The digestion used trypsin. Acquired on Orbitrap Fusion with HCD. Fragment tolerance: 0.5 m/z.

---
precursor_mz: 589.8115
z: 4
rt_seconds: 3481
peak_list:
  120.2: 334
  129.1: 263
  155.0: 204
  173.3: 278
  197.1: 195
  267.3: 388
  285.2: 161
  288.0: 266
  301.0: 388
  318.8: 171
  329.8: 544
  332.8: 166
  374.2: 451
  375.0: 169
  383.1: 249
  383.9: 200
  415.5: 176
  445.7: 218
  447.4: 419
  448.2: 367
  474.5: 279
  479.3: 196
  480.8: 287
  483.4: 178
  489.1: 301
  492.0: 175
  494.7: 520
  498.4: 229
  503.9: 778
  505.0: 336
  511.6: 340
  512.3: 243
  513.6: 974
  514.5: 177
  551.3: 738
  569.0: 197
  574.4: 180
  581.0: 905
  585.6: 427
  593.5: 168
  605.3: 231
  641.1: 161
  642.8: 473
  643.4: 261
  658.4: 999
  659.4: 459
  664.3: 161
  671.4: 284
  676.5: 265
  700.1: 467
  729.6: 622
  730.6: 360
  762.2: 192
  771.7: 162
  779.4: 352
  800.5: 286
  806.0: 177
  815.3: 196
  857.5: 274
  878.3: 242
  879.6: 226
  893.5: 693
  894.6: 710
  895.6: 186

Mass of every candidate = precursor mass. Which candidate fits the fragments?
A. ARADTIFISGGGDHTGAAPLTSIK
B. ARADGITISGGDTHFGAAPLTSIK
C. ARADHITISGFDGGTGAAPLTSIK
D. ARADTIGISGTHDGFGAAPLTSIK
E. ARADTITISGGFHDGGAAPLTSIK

It's C: ARADHITISGFDGGTGAAPLTSIK.

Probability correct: 99%
Peak identities:
- 120.2: imm(F)
- 129.1: y1-H2O+
- 329.8: y6++
- 332.8: b6++
- 483.4: b9++
- 551.3: b5+
- 642.8: b12++
- 658.4: y6+
- 659.4: y6+ iso1
- 664.3: b6+
- 671.4: b13++
- 700.1: b14++
- 729.6: y7+
- 730.6: y7+ iso1
- 800.5: y8+
- 857.5: y9+